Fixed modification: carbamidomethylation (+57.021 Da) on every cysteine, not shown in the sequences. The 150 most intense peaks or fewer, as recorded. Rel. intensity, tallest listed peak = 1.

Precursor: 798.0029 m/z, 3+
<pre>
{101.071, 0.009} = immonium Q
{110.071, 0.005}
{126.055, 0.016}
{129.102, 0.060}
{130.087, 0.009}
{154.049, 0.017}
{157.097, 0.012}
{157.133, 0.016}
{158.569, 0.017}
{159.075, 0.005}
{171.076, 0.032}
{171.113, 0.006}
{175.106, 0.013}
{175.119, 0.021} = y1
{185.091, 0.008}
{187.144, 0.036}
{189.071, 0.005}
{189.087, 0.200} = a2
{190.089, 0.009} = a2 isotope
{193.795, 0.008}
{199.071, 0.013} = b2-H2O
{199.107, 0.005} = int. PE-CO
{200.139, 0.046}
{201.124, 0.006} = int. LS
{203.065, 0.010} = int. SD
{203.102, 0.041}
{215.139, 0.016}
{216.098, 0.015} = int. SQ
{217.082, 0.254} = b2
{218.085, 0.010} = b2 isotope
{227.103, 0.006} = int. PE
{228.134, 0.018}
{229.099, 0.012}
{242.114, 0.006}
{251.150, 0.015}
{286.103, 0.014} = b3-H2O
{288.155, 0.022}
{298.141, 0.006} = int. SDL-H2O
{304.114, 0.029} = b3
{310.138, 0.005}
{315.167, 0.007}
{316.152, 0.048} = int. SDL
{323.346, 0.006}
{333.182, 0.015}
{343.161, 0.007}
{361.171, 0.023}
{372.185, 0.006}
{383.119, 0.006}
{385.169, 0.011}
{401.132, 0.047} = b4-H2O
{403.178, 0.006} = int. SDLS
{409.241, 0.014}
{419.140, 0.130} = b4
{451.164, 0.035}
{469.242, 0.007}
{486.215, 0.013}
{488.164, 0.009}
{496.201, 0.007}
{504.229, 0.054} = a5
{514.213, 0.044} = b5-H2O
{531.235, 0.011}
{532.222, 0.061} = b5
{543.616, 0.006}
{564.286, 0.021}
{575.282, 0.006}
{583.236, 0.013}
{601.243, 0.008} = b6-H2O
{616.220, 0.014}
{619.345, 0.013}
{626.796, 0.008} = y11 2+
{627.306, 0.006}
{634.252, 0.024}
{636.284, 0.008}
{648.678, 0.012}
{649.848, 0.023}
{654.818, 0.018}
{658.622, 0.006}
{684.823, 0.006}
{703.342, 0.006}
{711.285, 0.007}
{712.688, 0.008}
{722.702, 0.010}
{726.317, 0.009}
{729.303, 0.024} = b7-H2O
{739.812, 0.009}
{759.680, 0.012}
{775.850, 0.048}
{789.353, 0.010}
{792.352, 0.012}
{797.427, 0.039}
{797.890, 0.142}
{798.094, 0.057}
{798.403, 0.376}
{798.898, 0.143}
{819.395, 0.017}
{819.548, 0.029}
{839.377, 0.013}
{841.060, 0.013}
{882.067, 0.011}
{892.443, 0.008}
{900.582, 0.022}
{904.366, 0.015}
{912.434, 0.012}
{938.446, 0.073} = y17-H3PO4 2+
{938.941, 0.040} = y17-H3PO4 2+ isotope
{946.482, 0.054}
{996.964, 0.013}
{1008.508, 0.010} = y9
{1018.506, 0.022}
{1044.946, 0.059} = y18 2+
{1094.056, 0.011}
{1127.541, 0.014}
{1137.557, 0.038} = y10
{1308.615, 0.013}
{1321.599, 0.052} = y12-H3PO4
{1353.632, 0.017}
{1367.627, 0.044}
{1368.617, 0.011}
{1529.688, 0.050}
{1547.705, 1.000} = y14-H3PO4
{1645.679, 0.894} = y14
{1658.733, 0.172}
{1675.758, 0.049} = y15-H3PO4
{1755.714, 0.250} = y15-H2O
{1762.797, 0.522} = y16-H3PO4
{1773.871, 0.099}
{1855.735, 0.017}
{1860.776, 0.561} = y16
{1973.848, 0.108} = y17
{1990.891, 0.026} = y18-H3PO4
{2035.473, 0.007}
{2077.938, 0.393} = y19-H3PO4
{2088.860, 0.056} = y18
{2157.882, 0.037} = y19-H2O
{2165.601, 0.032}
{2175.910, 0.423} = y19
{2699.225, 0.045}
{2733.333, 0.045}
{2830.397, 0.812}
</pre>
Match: SESDLSQPES[Phospho]DEEGYALSGRR
ID confidence: 45%
Also possible: SESDLSQPESDEEGYALS[Phospho]GRR - 40%; none of these - 15%
Species: Homo sapiens
Measured neutral mass: 2390.987 Da

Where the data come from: Taxonomy: Homo sapiens. The study identifies interaction partners of the ER protein PDZD8 and of Protrudin (ZFYVE27) to characterise an ER–late endosome membrane contact site. Endogenous proteins were immunoprecipitated from crosslinked HCT116 cells with anti-PDZD8 or anti-Protrudin antibodies, or without antibody as control, in three biological replicates each, and analysed by label-free mass spectrometry. The digestion used trypsin. Measured on Q Exactive Plus. Fragments with a clear isotope pattern were recalculated as singly charged ions.